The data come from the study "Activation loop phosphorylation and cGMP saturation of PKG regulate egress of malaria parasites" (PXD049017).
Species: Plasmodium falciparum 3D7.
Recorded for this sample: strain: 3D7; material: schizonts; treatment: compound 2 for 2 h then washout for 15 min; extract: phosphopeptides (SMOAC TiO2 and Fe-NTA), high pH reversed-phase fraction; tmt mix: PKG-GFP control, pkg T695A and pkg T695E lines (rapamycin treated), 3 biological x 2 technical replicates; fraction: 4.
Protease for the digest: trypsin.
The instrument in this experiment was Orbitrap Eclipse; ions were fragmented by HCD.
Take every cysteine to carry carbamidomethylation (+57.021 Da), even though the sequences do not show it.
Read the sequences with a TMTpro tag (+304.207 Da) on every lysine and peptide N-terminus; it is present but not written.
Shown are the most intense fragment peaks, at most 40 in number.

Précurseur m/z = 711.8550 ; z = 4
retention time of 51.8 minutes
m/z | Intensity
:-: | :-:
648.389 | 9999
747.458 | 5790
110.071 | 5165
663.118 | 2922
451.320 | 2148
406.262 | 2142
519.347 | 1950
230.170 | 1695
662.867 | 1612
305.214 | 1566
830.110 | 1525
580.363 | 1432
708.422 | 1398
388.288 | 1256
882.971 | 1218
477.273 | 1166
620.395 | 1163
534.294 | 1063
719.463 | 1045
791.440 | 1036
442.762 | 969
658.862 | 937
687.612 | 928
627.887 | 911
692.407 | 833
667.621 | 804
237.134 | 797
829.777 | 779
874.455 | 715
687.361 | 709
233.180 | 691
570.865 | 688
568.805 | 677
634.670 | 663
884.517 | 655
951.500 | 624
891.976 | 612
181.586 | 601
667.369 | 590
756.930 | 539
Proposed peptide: TIEVHS(+79.97)NS(+79.97)EENKQEK
Confidence: confident, 99%
Other contenders: -
Modifications: phosphorylation on S6 and phosphorylation on S8
Formula: C96[13C]21H195N25[15N]6O45P2
Theoretical neutral mass: 2843.3925 Da
Share of listed intensity explained: 71%
Bond coverage: 12 of 14
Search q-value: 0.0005
Organism: Plasmodium falciparum
Residues whose order the peaks leave open: S6-S8
Labelled peaks: 451.320 = y1+ | 580.363 = y2+ | 708.422 = y3+ | 570.865 = y4++ | 627.887 = y5++ | 692.407 = y6++ | 756.930 = y7++ | 406.262 = b1+ | 519.347 = b2+ | 648.389 = b3+ | 747.458 = b4+ | 884.517 = b5+ | 442.762 = b5++ | 791.440 = y8-H3PO4++ | 477.273 = b6-H3PO4++ | 534.294 = b7-H3PO4++ | 620.395 = a3+ | 719.463 = a4+ | 687.361 = parent-H3PO4++++ | 237.134 = internal VH | 110.071 = immonium H | 305.214 = cleaved tag | 687.612 = parent-H3PO4++++ iso1